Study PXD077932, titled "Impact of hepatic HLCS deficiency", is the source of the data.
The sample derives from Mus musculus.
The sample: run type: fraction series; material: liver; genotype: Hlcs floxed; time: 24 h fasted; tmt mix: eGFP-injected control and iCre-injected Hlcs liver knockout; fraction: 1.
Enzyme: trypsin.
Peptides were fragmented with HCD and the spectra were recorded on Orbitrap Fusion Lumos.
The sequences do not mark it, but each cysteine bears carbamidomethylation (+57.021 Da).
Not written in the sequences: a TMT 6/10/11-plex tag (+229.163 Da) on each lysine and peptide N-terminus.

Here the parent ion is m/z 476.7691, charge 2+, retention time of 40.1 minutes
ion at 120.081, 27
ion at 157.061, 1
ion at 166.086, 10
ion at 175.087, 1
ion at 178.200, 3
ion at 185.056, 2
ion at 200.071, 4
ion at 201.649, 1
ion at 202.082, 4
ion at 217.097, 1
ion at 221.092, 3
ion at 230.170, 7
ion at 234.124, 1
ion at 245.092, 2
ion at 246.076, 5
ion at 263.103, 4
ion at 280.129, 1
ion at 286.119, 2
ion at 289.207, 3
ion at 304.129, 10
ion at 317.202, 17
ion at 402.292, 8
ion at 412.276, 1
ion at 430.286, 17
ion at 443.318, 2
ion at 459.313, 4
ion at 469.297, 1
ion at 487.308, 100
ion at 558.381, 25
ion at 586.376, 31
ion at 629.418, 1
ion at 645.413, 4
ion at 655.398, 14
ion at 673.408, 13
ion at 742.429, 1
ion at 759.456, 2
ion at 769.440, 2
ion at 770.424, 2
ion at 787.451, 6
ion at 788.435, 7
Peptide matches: {"SIGVSNF": "likely, 65%", "SLGVSNF": "long shot, 30%"}
Measured neutral mass: 951.524 Da
Assignments, assuming the first:
* 487.308 = b3
* 586.376 = b4
* 120.081 = F immonium
* 558.381 = a4
* 430.286 = b2
* 317.202 = b1
* 655.398 = b5-H2O
* 673.408 = b5
* 166.086 = y1
* 402.292 = a2
* 230.170 = intact tag
* 787.451 = b6
* 202.082 = internal-SN
* 459.313 = a3
* 263.103 = y2-NH3
* 645.413 = a5
* 289.207 = a1
* 759.456 = a6
* 770.424 = b6-NH3
* 769.440 = b6-H2O
* 280.129 = y2
* 412.276 = b2-H2O
* 469.297 = b3-H2O